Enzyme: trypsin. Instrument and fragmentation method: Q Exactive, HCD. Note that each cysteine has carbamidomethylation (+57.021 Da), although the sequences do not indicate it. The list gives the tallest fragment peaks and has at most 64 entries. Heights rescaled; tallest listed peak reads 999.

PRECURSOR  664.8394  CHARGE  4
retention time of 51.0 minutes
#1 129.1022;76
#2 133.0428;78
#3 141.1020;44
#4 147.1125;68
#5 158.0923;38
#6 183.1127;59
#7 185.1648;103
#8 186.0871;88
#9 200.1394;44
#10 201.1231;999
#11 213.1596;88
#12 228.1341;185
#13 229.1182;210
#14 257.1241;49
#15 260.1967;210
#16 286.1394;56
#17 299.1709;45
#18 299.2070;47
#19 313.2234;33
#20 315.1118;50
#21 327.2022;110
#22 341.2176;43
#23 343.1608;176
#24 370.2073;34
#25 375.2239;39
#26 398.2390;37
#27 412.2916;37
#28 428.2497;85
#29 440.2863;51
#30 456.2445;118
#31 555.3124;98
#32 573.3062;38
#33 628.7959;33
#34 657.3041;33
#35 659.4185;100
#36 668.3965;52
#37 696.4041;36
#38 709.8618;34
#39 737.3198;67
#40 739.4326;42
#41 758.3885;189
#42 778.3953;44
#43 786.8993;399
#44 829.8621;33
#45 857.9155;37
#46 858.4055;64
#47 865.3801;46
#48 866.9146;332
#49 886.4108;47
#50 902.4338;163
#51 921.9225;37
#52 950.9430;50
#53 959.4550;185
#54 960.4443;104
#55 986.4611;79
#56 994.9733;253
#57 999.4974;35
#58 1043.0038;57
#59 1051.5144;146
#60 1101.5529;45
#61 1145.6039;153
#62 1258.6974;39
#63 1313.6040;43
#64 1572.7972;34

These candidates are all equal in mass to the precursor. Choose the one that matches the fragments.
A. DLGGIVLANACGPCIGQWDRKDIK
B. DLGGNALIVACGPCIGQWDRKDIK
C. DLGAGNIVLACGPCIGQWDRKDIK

A, that is, DLGGIVLANACGPCIGQWDRKDIK. In terms of matched b and y ions, the counts are 23 for A, 16 for B and 15 for C.

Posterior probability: 99%
What each peak is: 129.1022 (y1-H2O) | 133.0428 (imm C(cam)) | 147.1125 (y1) | 158.0923 (internal AN-CO) | 185.1648 (internal IV-CO) | 186.0871 (internal AN) | 201.1231 (a2) | 213.1596 (internal IV) | 228.1341 (internal LGG) | 229.1182 (b2) | 257.1241 (internal ANA) | 260.1967 (y2) | 286.1394 (b3) | 299.1709 (internal LAN) | 315.1118 (internal CGP) | 327.2022 (internal GGIV) | 341.2176 (internal LGGI) | 343.1608 (b4) | 370.2073 (internal LANA) | 375.2239 (y3) | 398.2390 (internal VLAN) | 428.2497 (a5) | 456.2445 (b5) | 555.3124 (b6) | 573.3062 (y9²⁺) | 659.4185 (y5) | 668.3965 (b7) | 709.8618 (y11²⁺) | 739.4326 (b8) | 758.3885 (y12²⁺) | 786.8993 (y13²⁺) | 857.9155 (y14-H2O²⁺) | 858.4055 (y14-NH3²⁺) | 866.9146 (y14²⁺) | 902.4338 (y15²⁺) | 950.9430 (y16-NH3²⁺) | 959.4550 (y16²⁺) | 986.4611 (y17-NH3²⁺) | 994.9733 (y17²⁺) | 1043.0038 (y18-NH3²⁺) | 1051.5144 (y18²⁺) | 1145.6039 (y9) | 1258.6974 (y10) | 1572.7972 (y13)